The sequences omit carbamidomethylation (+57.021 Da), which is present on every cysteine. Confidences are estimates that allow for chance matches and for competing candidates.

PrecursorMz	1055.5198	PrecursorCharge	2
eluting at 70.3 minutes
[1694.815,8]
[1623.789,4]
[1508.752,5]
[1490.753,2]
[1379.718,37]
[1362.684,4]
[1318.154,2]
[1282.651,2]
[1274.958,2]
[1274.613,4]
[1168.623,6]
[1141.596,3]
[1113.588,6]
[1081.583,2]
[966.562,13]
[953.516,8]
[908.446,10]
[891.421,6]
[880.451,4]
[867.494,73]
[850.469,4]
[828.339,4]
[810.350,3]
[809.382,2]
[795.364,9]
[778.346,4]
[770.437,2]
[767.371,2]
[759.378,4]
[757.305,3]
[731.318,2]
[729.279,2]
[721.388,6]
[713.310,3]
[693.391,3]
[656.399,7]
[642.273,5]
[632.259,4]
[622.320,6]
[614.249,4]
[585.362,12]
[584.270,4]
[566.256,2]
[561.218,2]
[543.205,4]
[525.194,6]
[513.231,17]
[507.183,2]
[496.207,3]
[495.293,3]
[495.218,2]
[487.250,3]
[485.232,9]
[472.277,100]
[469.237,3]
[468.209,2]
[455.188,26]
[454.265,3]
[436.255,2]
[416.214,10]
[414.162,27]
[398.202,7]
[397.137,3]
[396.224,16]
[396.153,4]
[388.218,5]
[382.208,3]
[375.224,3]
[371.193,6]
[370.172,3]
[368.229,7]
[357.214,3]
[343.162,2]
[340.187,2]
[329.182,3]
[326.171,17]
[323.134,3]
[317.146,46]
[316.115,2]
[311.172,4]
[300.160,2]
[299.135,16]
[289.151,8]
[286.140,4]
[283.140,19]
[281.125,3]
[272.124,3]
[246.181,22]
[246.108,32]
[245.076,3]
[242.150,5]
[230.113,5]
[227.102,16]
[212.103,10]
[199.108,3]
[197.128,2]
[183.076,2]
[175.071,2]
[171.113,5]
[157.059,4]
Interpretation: SSAAVADEPNSDVPNALPEVK (99%)
Mods: none
Mass error: +1.2 ppm
Share of listed intensity explained: 75%
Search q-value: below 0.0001
Protein: Uncharacterized protein (g.30520, A0A1B6EWJ2)
Residues: 244-264
Observed mass: 2109.025 Da
Marked peaks: b(2)-H2O 157.059, internal AV 171.113, b(2) 175.071, internal VP 197.128, internal EP-CO 199.108, internal PN 212.103, internal EP 227.102, internal SAA 230.113, internal AAV 242.150, internal DE 245.076, b(3) 246.108, y(2) 246.181, internal PNA 283.140, internal VAD 286.140, a(4) 289.151, b(4)-H2O 299.135, internal VPN 311.172, internal ADE 316.115, b(4) 317.146, internal PEV 326.171, internal SAAV 329.182, internal LPE 340.187, y(3)-H2O 357.214, y(3) 375.224, internal VPNA 382.208, a(5) 388.218, internal PNAL 396.224, b(5)-H2O 398.202, internal PNSD 414.162, b(5) 416.214, y(4)-H2O 454.265, b(6)-H2O 469.237, y(4) 472.277, b(6) 487.250, internal PNSDV 513.231, b(7)-H2O 584.270, y(5) 585.362, internal PNALPE 622.320, y(6) 656.399, b(8)-H2O 713.310, b(8) 731.318, y(7) 770.437, y(8)-NH3 850.469, y(8) 867.494, y(9) 966.562, y(10) 1081.583, y(11) 1168.623, y(12) 1282.651, y(13)-NH3 1362.684, y(13) 1379.718, y(14)-H2O 1490.753, y(14) 1508.752, y(15) 1623.789, y(16) 1694.815

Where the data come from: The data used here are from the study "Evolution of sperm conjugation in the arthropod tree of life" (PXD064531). Conditions of this sample: organism: Cuerna striata; material: spermatostyles (pooled from several males); extract: SDS-PAGE gel slice, in-gel tryptic digest; fraction: gel slice 2. The protease here was trypsin. Instrument of acquisition: Orbitrap Fusion Lumos.